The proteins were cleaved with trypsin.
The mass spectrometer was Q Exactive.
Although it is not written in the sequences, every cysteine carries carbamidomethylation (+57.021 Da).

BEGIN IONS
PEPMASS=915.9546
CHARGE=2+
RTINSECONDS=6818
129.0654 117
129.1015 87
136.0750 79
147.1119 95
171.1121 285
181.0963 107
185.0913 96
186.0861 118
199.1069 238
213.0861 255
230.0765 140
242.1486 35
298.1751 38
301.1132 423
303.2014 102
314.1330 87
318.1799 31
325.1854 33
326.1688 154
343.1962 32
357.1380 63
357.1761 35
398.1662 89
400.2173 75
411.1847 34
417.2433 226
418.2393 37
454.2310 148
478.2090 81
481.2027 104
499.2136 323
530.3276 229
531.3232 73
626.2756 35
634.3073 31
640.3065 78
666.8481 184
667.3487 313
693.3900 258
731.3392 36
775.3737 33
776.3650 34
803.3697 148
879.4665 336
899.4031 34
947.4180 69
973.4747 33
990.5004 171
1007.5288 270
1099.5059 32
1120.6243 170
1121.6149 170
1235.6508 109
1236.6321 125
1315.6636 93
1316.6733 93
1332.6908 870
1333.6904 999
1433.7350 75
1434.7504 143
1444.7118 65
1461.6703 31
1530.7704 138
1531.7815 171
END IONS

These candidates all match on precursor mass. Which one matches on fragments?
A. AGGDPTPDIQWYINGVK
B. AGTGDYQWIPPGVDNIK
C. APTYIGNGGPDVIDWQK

AGGDPTPDIQWYINGVK, choice A. The matched b and y ions number 15 for A, 2 for B and 1 for C.

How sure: 99%
Marked peaks: b2 at 129.0654, y1-H2O at 129.1015, imm Y at 136.0750, y1 at 147.1119, internal PT-CO at 171.1121, internal PT-H2O at 181.0963, internal DP-CO at 185.0913, b3 at 186.0861, internal PT at 199.1069, internal DP at 213.0861, internal GGD at 230.0765, internal IQ at 242.1486, b4 at 301.1132, y3 at 303.2014, internal DPT at 314.1330, internal PDI at 326.1688, internal DIQ at 357.1761, b5 at 398.1662, y4-NH3 at 400.2173, internal DPTP at 411.1847, y4 at 417.2433, internal PDIQ at 454.2310, internal QWY at 478.2090, b6-H2O at 481.2027, b6 at 499.2136, y5 at 530.3276, internal PDIQW at 640.3065, y11^2 at 666.8481, y6 at 693.3900, internal PDIQWY at 803.3697, y7 at 879.4665, y8-NH3 at 990.5004, y8 at 1007.5288, y11-NH3 at 1315.6636, y11-NH3 13C at 1316.6733, y11 at 1332.6908, y11 13C at 1333.6904, y12 at 1433.7350